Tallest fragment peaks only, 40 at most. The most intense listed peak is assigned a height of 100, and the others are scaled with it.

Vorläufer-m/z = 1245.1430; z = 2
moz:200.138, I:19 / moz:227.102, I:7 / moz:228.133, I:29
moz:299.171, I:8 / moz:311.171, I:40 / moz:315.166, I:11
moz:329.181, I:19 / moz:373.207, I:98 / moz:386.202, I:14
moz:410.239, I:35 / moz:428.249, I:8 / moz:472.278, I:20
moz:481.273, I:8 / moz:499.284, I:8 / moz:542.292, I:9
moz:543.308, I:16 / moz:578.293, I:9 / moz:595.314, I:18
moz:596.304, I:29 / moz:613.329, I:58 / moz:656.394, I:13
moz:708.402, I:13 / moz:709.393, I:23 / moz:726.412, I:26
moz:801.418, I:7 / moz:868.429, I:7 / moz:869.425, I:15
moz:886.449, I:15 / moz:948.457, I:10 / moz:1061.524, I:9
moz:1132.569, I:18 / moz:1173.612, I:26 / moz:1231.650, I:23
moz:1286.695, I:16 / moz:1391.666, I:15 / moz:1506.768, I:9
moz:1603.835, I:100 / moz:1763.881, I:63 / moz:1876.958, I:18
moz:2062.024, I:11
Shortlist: {"NITVNAIC(cam)PGYIGTEMVLAVPEK": "confident"}
Elemental formula: C110H181N27O34S2
Theoretical neutral mass: 2488.2706 Da
Error: +0.4 ppm
Share of listed intensity explained: 88%
Neutral mass: 2488.271 Da
Stretches of unproven order: N1-I2, G10-Y11, G13-V17, P21-K23
Fragment ions: 200.14: a2, 227.10: PE internal, 228.13: b2, 299.17: NAI internal, 311.17: b3-H2O, 315.17: TVN internal, 329.18: b3, 373.21: y3, 386.20: TVNA internal, 410.24: b4-H2O, 428.25: b4, 472.28: y4, 542.29: b5, 543.31: y5, 595.31: b6-H2O, 596.30: b6-NH3, 613.33: b6, 656.39: y6, 708.40: b7-H2O, 709.39: b7-NH3, 726.41: b7, 868.43: b8-H2O, 869.43: b8-NH3, 886.45: b8, 1173.61: y11, 1286.70: y12, 1506.77: y14, 1603.84: y15, 1763.88: y16, 1876.96: y17, 2062.02: y19

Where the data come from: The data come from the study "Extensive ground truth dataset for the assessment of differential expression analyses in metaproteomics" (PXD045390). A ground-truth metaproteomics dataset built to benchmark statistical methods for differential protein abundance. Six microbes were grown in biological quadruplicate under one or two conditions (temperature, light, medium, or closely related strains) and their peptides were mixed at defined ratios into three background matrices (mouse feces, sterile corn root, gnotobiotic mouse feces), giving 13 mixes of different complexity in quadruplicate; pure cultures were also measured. Enzyme used for proteolysis: trypsin. Fragment spectra were generated by HCD and measured on Orbitrap Exploris 480.